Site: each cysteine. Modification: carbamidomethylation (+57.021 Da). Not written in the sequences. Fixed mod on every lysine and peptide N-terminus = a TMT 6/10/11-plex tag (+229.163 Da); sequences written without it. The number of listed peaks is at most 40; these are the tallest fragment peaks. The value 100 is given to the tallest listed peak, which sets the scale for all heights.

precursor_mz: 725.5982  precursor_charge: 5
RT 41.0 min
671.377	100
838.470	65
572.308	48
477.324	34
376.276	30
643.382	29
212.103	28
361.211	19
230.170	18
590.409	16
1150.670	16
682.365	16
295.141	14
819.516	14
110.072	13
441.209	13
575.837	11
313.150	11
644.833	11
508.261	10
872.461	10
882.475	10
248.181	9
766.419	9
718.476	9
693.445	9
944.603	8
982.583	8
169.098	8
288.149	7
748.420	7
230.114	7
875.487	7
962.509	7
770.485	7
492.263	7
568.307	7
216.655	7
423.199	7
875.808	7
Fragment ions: 376.276 [y1] | 477.324 [y2] | 590.409 [y3] | 819.516 [y5] | 982.583 [y6] | 1150.670 [y8] | 575.837 [y8^2] | 872.461 [y13^2] | 838.470 [y18^3] | 361.211 [b1] | 572.308 [b3] | 671.377 [b4] | 882.475 [b6] | 643.382 [a4] | 169.098 [int. PA] | 212.103 [int. PN] | 230.114 [int. TQ] | 295.141 [int. PNT-H2O] | 313.150 [int. PNT] | 441.209 [int. PNTQ] | 770.485 [int. PAIMK] | 110.072 [immonium H] | 230.170 [whole tag]
ID: MPNVPNTQPAIMKPTEEHPAYTQITK (confidence 99%)
Molecular formula: C153[13C]12H266N37[15N]3O46S2
Intensity explained: 78%
Backbone bonds with an ion: 12 of 25
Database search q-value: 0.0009
Protein: Secretory carrier-associated membrane protein 1 (Scamp1, P56603)
Location: 53-78
Neutral mass: 3622.955 Da

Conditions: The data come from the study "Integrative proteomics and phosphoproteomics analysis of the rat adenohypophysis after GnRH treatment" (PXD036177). Sample origin: Rattus norvegicus. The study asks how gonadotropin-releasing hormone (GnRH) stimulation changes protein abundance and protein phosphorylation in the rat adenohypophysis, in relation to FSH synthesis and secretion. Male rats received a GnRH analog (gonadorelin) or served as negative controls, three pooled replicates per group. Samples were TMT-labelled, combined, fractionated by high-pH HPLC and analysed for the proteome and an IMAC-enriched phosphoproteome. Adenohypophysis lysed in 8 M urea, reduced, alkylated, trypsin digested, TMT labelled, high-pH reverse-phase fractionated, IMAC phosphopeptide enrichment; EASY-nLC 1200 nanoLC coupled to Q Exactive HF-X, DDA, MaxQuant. Proteolytic enzyme: trypsin. Fragmentation by HCD.